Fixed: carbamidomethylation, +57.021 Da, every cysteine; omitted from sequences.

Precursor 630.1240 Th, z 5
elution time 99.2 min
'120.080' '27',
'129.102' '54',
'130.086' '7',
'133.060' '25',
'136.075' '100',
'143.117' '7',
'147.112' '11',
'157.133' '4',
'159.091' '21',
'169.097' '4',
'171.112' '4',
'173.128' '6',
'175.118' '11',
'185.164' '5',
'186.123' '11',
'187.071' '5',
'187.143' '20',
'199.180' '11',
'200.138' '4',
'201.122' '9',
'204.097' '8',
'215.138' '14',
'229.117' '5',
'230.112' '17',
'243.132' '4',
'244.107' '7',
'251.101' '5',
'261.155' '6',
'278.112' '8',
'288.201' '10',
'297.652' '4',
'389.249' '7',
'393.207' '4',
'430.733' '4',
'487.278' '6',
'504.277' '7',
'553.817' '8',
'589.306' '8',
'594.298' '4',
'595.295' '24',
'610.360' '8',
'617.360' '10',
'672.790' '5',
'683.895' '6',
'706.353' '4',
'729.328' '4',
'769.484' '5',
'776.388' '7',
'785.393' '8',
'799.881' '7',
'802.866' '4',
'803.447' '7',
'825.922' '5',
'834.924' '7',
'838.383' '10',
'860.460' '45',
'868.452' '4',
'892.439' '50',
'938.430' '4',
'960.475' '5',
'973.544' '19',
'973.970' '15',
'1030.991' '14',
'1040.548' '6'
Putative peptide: GKAEAHFSLVHYAGTVDYNIIGWLDKNK (prob. 99%)
Mods: none; Chemical formula: C145H216N38O41; Calculated monoisotopic mass: 3145.5985 Da; Backbone bonds with an ion: 17 of 27; From protein: Myosin-4 (Myh4, Q5SX39); Position in protein: 574-601; Protein's organism: Mus musculus; Order not fixed by the main ion series: G1-K2, A3-H6, F7-V10, Y12-A13, G14-T15, G22-W23
Annotated peaks: 147.112 y1; 261.155 y2; 389.249 y3; 504.277 y4; 617.360 y5; 860.460 y7; 430.733 y7^2; 973.544 y8; 487.278 y8^2; 868.452 y15^2; 186.123 b2; 594.298 b6; 297.652 b6^2; 1040.548 b10; 589.306 b11^2; 393.207 b11^3; 706.353 b13^2; 785.393 b15^2; 834.924 b16^2; 892.439 b17^2; 595.295 b17^3; 973.970 b18^2; 1030.991 b19^2; 129.102 y1-18; 130.086 y1-17; 169.097 b2-17; 120.080 b3-18^2; 776.388 b15-18^2; 825.922 b16-18^2; 143.117 int(IG-28); 171.112 int(IG); 173.128 int(SL-28); 200.138 int(KA); 201.122 int(SL); 229.117 int(LD); 230.112 int(AGT); 244.107 int(GW); 278.112 int(YN); 136.075 Imm-Y; 159.091 Imm-W

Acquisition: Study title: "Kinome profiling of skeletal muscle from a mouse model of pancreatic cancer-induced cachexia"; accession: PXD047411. This one is from Mus musculus. The study examines how pancreatic cancer-induced cachexia changes the active kinome of skeletal muscle. Mice received orthotopic pancreatic cancer cells or a sham surgery. Quadriceps muscle was collected when tumour-bearing mice showed cachexia and was profiled by kinase inhibitor bead enrichment and LC-MS/MS. Recorded for this sample: strain: C57BL/6J; material: quadriceps muscle; extract: multiplexed kinase inhibitor bead enrichment. Digest: trypsin. The spectra come from Q Exactive HF, and fragmentation was by HCD.